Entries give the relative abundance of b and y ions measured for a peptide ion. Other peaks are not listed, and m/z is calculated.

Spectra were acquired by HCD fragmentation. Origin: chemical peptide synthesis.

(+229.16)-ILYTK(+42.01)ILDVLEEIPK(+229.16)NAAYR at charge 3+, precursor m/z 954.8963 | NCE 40
175.119 = 33 "y1"
338.182 = 7 "y2"
343.254 = 88 "b1"
409.219 = 10 "y3"
445.781 = 10 "b5^2"
456.338 = 84 "b2"
480.257 = 13 "y4"
502.323 = 19 "b6^2"
524.809 = 37 "y7^2"
581.351 = 18 "y8^2"
594.299 = 14 "y5"
619.402 = 55 "b3"
645.872 = 10 "y9^2"
710.393 = 6 "y10^2"
720.449 = 61 "b4"
766.935 = 7 "y11^2"
816.470 = 14 "y12^2"
890.555 = 100 "b5"
1003.639 = 40 "b6"
1048.610 = 77 "y7"
1116.723 = 7 "b7"
1161.694 = 20 "y8"
1231.750 = 35 "b8"
1290.737 = 19 "y9"
1330.818 = 7 "b9"
1419.779 = 19 "y10"
1532.863 = 17 "y11"
1631.932 = 9 "y12"

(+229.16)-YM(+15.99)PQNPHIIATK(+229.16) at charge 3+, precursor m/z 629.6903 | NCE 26
376.276 = 9 "y1"
456.297 = 6 "y6^2"
477.323 = 21 "y2"
504.824 = 23 "y7^2"
540.269 = 6 "b2"
548.361 = 45 "y3"
557.271 = 92 "b7^2"
561.845 = 2 "y8^2"
613.813 = 70 "b8^2"
661.445 = 100 "y4"
670.355 = 30 "b9^2"
705.874 = 19 "b10^2"
747.919 = 2 "y11^2"
756.398 = 2 "b11^2"
765.380 = 4 "b4"
774.529 = 38 "y5"
879.423 = 26 "b5"
911.588 = 6 "y6"
1008.640 = 4 "y7"

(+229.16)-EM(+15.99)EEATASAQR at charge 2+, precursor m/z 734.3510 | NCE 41
175.119 = 100 "y1"
303.178 = 11 "y2"
359.213 = 71 "b1"
374.215 = 14 "y3"
461.247 = 14 "y4"
506.248 = 4 "b2"
532.284 = 29 "y5"
633.331 = 14 "y6"
635.291 = 7 "b3"
704.369 = 46 "y7"
764.333 = 14 "b4"
833.411 = 36 "y8"
835.370 = 11 "b5"
936.418 = 7 "b6"
962.454 = 29 "y9"
1007.455 = 4 "b7"
1094.487 = 4 "b8"

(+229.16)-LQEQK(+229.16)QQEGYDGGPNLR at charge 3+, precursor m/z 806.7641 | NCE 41
175.119 = 31 "y1"
288.203 = 6 "y2"
343.254 = 24 "b1"
471.313 = 16 "b2"
499.299 = 6 "y4"
543.340 = 11 "b5^2"
556.320 = 5 "y5"
600.355 = 13 "b3"
607.369 = 11 "b6^2"
613.342 = 100 "y6"
671.398 = 8 "b7^2"
728.414 = 13 "b4"
735.919 = 9 "b8^2"
764.430 = 6 "b9^2"
845.962 = 4 "b10^2"
891.432 = 3 "y8"
903.475 = 12 "b11^2"
931.986 = 3 "b12^2"
948.453 = 15 "y9"
960.497 = 6 "b13^2"
974.490 = 2 "y15^2"
1077.496 = 7 "y10"
1122.587 = 3 "b16^2"
1205.555 = 3 "y11"

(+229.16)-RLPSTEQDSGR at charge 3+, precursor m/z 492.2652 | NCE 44
175.119 = 47 "y1"
193.639 = 27 "b1^2"
232.140 = 6 "y2"
250.181 = 3 "b2^2"
298.708 = 4 "b3^2"
319.172 = 100 "y3"
342.224 = 7 "b4^2"
386.271 = 10 "b1"
392.748 = 6 "b5^2"
434.199 = 24 "y4"
457.269 = 26 "b6^2"
488.720 = 2 "y9^2"
499.355 = 3 "b2"
521.298 = 16 "b7^2"
562.258 = 24 "y5"
578.812 = 56 "b8^2"
622.328 = 5 "b9^2"
650.838 = 8 "b10^2"
691.301 = 15 "y6"
792.348 = 10 "y7"
879.380 = 11 "y8"
976.433 = 10 "y9"
1089.517 = 3 "y10"